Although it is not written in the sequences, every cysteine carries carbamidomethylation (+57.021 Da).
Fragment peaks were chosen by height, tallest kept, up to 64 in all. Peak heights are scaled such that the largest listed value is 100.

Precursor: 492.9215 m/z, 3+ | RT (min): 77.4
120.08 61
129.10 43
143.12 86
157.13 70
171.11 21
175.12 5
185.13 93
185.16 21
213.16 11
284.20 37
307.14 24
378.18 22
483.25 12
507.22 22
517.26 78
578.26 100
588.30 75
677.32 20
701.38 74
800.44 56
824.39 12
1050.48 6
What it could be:
1. AVKQPEFVAEACK (secure)
Elemental formula: C65H105N17O20S
Calculated monoisotopic mass: 1475.7443 Da
Precursor error: -1.1 ppm
Backbone bonds with an ion: 8 of 12
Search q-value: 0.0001
Measured neutral mass: 1475.743 Da
Order not shown by the fragments: A1-V2, K3-Q4, P5-E6, C12-K13
Identified fragments:
m/z 307.14: y2
m/z 378.18: y3
m/z 507.22: y4
m/z 578.26: y5
m/z 677.32: y6
m/z 824.39: y7
m/z 1050.48: y9
m/z 171.11: b2
m/z 800.44: b7
m/z 129.10: y1-H2O
m/z 143.12: a2
m/z 120.08: immonium F
Further peaks fit a co-eluting peptide: ALVIAPADSK (2+), giving b2 185.13, b3 284.20, y5 517.26, y6 588.30, y7 701.38

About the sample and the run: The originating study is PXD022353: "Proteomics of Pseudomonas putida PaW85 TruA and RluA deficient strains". The specimen is from Pseudomonas putida KT2440. Experimental condition: strain: PaW85 (KT2440 isogenic); material: whole cells; genotype: rluA deletion; medium: M9 glucose + casamino acids; time: mid-log phase. Enzyme: trypsin. Instrument of acquisition: LTQ Orbitrap XL.